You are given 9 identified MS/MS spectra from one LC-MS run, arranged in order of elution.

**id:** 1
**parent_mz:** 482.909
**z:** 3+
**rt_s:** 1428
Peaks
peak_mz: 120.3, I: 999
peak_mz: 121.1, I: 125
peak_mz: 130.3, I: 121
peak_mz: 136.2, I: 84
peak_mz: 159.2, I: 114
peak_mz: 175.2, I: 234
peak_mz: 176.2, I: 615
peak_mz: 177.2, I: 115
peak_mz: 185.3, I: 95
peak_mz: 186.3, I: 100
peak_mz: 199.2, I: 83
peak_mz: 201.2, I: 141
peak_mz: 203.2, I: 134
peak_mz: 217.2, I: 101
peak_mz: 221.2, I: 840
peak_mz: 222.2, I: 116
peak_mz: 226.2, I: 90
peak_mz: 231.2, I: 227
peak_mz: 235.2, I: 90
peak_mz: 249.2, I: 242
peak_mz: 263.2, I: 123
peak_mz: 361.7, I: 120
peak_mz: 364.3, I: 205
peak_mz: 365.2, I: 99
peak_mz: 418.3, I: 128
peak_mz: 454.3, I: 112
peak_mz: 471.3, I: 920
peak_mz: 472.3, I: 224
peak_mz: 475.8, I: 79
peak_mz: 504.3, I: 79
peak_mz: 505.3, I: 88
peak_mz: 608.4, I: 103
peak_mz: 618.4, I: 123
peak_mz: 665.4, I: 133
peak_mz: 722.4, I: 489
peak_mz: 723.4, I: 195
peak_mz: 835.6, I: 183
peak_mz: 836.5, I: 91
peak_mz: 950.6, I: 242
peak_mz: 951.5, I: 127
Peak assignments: [(175.2, "y1 +R"), (471.3, "y4 +PQA"), (608.4, "y5 +H"), (665.4, "y6 +G"), (722.4, "y7 +G"), (361.7, "y7²⁺"), (835.6, "y8 +L"), (418.3, "y8²⁺"), (950.6, "y9 +D"), (475.8, "y9²⁺"), (249.2, "b2 +FT"), (454.3, "y4-NH3"), (231.2, "b2-H2O"), (221.2, "a2"), (120.3, "imm F"), (472.3, "y4 iso1"), (723.4, "y7 iso1"), (836.5, "y8 iso1"), (951.5, "y9 iso1")]
First choice: FTTFDLGGHPQAR
How sure: 99%
Other contenders: nothing close
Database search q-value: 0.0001
Protein: small monomeric GTPase (409613, A0A7M7GQI6)

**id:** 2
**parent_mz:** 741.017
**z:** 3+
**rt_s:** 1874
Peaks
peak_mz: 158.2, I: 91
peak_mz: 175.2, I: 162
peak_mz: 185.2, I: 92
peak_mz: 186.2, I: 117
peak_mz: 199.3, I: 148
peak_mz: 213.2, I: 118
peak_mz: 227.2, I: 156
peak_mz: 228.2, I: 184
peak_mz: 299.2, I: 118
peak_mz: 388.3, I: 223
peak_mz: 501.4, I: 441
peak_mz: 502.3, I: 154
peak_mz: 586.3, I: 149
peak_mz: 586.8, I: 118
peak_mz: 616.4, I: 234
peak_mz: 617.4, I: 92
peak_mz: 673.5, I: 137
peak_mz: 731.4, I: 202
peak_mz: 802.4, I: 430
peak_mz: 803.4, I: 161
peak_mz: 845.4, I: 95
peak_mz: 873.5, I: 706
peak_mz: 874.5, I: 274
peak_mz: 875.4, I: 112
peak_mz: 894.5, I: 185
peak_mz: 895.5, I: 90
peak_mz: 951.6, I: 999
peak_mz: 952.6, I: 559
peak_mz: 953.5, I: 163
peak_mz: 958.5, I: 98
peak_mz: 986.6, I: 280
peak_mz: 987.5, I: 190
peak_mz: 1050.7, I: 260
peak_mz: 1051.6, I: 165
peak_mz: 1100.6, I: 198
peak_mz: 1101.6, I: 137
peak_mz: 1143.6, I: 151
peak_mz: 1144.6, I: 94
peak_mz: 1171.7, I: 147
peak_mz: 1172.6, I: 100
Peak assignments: [(175.2, "y1 +R"), (388.3, "y4 +GGV"), (501.4, "y5 +I"), (616.4, "y6 +D"), (731.4, "y7 +D"), (894.5, "y8 +Y"), (951.6, "y9 +G"), (1050.7, "y10 +V"), (673.5, "b5"), (802.4, "b6 +E"), (873.5, "b7 +A"), (986.6, "b8 +L"), (1100.6, "b9 +N"), (1171.7, "b10 +A"), (586.3, "b10²⁺"), (158.2, "y1-NH3"), (845.4, "a7"), (958.5, "a8"), (502.3, "y5 iso1"), (617.4, "y6 iso1"), (874.5, "b7 iso1"), (895.5, "y8 iso1"), (952.6, "y9 iso1"), (987.5, "b8 iso1"), (1051.6, "y10 iso1"), (1101.6, "b9 iso1"), (1172.6, "b10 iso1")]
First choice: REEEEEALNAVGYDDIGGVR
How sure: 99%
Other contenders: nothing close
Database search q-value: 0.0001
Protein: vesicle-fusing ATPase (409377, A0A7M7GVC8)

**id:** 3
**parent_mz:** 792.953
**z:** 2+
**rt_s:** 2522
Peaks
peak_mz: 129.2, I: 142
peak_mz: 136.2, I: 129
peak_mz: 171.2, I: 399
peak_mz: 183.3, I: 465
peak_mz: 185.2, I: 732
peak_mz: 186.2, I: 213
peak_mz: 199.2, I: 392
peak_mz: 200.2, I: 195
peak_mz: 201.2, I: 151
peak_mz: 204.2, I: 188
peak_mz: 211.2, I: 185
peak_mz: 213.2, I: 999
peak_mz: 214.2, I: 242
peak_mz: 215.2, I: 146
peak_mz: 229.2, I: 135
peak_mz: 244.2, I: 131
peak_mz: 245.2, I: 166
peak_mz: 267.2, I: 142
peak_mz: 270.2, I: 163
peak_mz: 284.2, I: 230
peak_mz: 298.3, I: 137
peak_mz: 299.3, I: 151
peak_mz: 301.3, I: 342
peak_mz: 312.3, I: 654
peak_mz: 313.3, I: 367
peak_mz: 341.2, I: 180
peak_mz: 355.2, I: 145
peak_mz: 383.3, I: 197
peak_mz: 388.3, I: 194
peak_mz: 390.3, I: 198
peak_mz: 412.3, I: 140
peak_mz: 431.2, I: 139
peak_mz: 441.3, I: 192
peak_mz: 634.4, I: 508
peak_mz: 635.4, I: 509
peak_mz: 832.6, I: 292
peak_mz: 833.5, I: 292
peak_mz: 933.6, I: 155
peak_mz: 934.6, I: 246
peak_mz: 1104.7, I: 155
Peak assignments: [(204.2, "y2 +GK"), (390.3, "y4 +GE"), (634.4, "y6 +PF"), (933.6, "y9 +TPT"), (213.2, "b2 +LV"), (312.3, "b3 +V"), (129.2, "y1-H2O"), (185.2, "a2"), (284.2, "a3"), (383.3, "a4"), (832.6, "y8 or b9-H2O")]
First choice: LVVVAGITPTPFGEGK
How sure: 90%
Other contenders: nothing close
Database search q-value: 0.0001
Protein: C-1-tetrahydrofolate synthase, cytoplasmic (LOC550749, A0A7M7MGT3)

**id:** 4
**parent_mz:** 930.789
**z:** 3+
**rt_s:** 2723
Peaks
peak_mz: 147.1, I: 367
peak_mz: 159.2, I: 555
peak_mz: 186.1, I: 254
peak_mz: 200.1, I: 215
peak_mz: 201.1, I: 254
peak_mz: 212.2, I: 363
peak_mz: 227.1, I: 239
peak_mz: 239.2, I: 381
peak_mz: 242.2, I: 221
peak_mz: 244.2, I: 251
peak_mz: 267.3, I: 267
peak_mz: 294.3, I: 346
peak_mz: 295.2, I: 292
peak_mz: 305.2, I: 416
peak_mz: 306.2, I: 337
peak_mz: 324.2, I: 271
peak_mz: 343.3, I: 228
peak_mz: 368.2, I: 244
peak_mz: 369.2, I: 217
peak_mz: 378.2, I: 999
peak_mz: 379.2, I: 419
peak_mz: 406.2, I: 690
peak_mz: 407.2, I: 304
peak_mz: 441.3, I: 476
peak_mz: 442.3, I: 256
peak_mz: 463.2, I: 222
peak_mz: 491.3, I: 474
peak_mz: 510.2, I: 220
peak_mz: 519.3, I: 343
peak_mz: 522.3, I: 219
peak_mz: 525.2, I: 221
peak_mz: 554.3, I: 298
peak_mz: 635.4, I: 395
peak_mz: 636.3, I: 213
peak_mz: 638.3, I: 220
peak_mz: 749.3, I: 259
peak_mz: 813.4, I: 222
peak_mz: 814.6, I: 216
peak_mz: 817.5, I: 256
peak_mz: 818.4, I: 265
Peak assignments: [(147.1, "y1 +K"), (305.2, "y3 +SA"), (406.2, "y4 +T"), (519.3, "y5 +I"), (813.4, "y7 +FF"), (239.2, "b2 +HT"), (368.2, "b3 +E"), (522.3, "b5 +PG"), (635.4, "b6 +I"), (200.1, "y2-H2O"), (201.1, "y2-NH3"), (817.5, "b8-H2O"), (636.3, "b6 iso1")]
First choice: HTEPGILSMANAGPNTNGSQFFITSAK
How sure: 90%
Other contenders: nothing close
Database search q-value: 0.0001
Protein: Peptidyl-prolyl cis-trans isomerase (409890, A0A7M7R6M6)

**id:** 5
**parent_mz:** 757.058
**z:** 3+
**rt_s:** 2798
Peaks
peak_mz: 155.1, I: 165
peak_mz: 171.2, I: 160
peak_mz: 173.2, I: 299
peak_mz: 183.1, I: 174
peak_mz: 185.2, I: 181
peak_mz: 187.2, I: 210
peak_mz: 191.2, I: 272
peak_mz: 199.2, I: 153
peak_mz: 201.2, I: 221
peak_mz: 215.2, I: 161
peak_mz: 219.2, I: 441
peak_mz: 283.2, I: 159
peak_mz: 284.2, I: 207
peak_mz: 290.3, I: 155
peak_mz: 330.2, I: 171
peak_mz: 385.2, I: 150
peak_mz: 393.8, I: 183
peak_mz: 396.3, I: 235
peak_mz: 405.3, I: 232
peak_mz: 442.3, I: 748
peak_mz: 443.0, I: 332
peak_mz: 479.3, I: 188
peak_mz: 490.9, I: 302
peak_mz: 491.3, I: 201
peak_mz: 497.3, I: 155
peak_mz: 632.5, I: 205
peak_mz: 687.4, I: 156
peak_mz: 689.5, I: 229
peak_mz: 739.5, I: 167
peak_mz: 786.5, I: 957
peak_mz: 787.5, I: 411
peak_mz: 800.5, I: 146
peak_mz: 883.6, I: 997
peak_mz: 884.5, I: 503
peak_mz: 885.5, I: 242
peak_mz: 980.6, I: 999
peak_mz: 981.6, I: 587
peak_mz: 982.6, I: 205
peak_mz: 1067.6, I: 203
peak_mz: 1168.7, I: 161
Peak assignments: [(632.5, "y6"), (689.5, "y7 +G"), (786.5, "y8 +P"), (393.8, "y8²⁺"), (883.6, "y9 +P"), (442.3, "y9²⁺"), (980.6, "y10 +P"), (490.9, "y10²⁺"), (1067.6, "y11 +S"), (1168.7, "y12 +T"), (219.2, "b2 +FA"), (290.3, "b3 +A"), (405.3, "b4 +D"), (687.4, "b8"), (800.5, "b9 +L"), (201.2, "b2-H2O"), (191.2, "a2"), (787.5, "y8 iso1"), (981.6, "y10 iso1")]
First choice: FAADPAGGLTSLTSPPPGPGFGVR
How sure: 99%
Other contenders: nothing close
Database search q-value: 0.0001
Protein: NADH dehydrogenase [ubiquinone] flavoprotein 2, mitochondrial (409793, A0A7M7R5R1)

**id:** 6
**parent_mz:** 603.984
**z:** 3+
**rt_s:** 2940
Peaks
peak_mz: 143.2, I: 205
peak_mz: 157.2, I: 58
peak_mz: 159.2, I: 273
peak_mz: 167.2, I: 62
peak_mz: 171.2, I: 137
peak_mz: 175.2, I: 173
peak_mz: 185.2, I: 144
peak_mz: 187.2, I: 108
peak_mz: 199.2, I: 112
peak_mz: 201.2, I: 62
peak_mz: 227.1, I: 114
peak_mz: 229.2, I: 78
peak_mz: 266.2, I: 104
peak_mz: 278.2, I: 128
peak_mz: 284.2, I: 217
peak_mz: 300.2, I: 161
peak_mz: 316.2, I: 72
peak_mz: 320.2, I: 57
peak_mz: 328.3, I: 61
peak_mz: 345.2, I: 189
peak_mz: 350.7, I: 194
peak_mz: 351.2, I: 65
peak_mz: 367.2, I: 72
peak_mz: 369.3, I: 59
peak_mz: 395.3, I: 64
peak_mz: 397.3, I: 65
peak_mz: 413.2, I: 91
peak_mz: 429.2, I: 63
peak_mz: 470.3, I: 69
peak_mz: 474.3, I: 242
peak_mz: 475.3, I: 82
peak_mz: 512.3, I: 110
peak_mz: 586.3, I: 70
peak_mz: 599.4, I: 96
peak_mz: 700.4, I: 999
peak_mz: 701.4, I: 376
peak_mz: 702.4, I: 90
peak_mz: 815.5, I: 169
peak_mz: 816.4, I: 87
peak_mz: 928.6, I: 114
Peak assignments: [(175.2, "y1 +R"), (345.2, "y3 +GI"), (474.3, "y4 +E"), (700.4, "y6 +PE"), (350.7, "y6²⁺"), (815.5, "y7 +D"), (928.6, "y8 +L"), (171.2, "b2 +GL"), (284.2, "b3 +L"), (470.3, "b4 +W"), (599.4, "b5 +E"), (300.2, "b5²⁺"), (157.2, "y1-H2O"), (328.3, "y3-NH3"), (586.3, "y5-NH3"), (266.2, "b3-H2O"), (143.2, "a2"), (159.2, "imm W"), (475.3, "y4 iso1"), (701.4, "y6 iso1"), (816.4, "y7 iso1")]
First choice: GLLWEPSVLDPEEGIR
How sure: 99%
Other contenders: nothing close
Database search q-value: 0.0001
Protein: Citrate synthase (410059, A0A7M7R5Z7)

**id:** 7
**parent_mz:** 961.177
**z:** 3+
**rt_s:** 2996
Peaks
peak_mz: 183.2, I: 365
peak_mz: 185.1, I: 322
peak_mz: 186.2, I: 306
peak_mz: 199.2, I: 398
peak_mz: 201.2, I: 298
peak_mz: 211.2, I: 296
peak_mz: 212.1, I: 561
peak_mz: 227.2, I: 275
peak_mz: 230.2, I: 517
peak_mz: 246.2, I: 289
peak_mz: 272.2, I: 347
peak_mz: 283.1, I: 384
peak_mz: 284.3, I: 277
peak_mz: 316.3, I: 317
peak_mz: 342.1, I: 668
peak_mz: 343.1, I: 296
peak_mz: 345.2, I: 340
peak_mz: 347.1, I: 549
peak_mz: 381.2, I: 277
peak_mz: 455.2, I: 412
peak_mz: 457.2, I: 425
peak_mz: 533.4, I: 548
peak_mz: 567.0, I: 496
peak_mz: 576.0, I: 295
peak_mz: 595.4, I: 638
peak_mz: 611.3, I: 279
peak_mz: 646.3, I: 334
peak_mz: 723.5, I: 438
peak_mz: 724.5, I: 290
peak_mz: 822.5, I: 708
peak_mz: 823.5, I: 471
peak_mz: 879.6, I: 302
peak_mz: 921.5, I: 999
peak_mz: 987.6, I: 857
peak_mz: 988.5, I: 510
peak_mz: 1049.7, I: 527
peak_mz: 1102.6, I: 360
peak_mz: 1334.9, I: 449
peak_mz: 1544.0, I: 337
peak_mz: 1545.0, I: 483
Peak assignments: [(246.2, "y2 +VK"), (347.1, "y3 +T"), (533.4, "y5 +SV"), (646.3, "y6 +I"), (381.2, "y7²⁺ +D"), (987.6, "y9 +PE"), (1102.6, "y10 +D"), (595.4, "b5"), (723.5, "b6 +Q"), (822.5, "b7 +V"), (921.5, "b8 +V"), (1049.7, "b9 +Q"), (576.0, "b10²⁺ +T"), (611.3, "b11²⁺ +A"), (1334.9, "b12 +L"), (823.5, "b7 iso1"), (988.5, "y9 iso1")]
First choice: RPLIDQVVQTALSETQDPEDISVTVK
How sure: 99%
Other contenders: nothing close
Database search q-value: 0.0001
Protein: Clathrin heavy chain (550716, A0A7M7RB98)

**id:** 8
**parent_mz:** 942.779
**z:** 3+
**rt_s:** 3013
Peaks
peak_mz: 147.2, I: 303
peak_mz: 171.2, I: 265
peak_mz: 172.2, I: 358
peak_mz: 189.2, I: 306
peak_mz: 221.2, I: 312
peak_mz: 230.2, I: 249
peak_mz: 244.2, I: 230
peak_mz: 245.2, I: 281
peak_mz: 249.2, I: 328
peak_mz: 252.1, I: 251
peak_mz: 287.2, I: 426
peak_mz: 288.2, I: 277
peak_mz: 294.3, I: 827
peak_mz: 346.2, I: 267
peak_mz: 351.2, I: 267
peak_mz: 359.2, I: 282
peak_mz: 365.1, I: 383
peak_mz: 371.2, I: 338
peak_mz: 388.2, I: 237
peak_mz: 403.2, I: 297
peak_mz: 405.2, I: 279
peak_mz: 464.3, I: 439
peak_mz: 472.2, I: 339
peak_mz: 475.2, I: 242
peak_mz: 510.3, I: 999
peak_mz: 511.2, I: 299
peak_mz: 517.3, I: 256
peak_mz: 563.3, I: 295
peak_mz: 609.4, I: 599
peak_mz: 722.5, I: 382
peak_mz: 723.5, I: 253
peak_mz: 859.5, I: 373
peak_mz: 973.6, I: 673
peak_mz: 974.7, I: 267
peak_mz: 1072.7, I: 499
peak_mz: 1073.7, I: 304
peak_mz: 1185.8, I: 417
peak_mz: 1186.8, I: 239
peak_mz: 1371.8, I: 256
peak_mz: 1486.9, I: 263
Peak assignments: [(147.2, "y1 +K"), (294.3, "y2 +F"), (510.3, "y4 +SE"), (609.4, "y5 +V"), (722.5, "y6 +L"), (859.5, "y7 +H"), (973.6, "y8 +N"), (1072.7, "y9 +V"), (1185.8, "y10 +L"), (189.2, "b2 +ST"), (475.2, "b5 +NGD"), (405.2, "y3-H2O"), (171.2, "b2-H2O"), (511.2, "y4 iso1"), (974.7, "y8 iso1"), (1073.7, "y9 iso1"), (1186.8, "y10 iso1")]
First choice: STNGDTFLGGEDFDNALVNHLVSEFK
How sure: 90%
Other contenders: nothing close
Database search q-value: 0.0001
Protein: Heat shock protein cognate 5 (408605, A0A7M6ULL9)

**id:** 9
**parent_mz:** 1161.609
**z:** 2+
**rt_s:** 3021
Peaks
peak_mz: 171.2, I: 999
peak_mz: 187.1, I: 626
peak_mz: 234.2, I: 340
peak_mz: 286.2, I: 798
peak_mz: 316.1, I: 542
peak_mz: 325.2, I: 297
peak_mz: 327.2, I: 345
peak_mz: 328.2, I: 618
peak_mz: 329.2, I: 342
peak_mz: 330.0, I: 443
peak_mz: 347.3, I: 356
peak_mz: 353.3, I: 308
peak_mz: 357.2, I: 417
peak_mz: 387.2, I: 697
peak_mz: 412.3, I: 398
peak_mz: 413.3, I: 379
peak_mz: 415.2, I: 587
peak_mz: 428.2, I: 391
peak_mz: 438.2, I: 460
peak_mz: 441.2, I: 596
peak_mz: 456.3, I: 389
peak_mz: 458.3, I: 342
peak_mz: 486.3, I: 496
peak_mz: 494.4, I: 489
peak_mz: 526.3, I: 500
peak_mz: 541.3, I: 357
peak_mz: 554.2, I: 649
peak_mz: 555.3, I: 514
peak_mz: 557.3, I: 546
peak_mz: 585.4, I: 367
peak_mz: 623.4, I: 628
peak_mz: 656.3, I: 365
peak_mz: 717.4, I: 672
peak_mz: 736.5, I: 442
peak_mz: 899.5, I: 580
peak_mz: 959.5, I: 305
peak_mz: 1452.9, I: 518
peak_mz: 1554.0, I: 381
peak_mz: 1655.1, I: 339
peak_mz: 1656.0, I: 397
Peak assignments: [(234.2, "y2 +SK"), (347.3, "y3 +L"), (494.4, "y4 +F"), (623.4, "y5 +E"), (736.5, "y6 +L"), (899.5, "y7 +Y"), (1452.9, "y12"), (1554.0, "y13 +T"), (171.2, "b2 +AV"), (327.2, "b4 +VG"), (456.3, "b5 +E"), (585.4, "b6 +E"), (656.3, "b7 +A"), (438.2, "b5-H2O"), (557.3, "a6")]
First choice: AVVGEEALTPDDLLYLEFLSK
How sure: 99%
Other contenders: nothing close
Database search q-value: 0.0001
Protein: Vacuolar proton pump subunit B (551721, A0A7M7RAS0)

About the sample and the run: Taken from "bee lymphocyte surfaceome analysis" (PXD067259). The sample originates from Apis mellifera. Experimental condition: material: hemocytes; extract: cell-surface tryptic shaving peptides. enzyme=trypsin. The fragmentation method was HCD, and the measurements were made on Orbitrap Exploris 240. Fragment masses are of low resolution, good to about 0.5 m/z.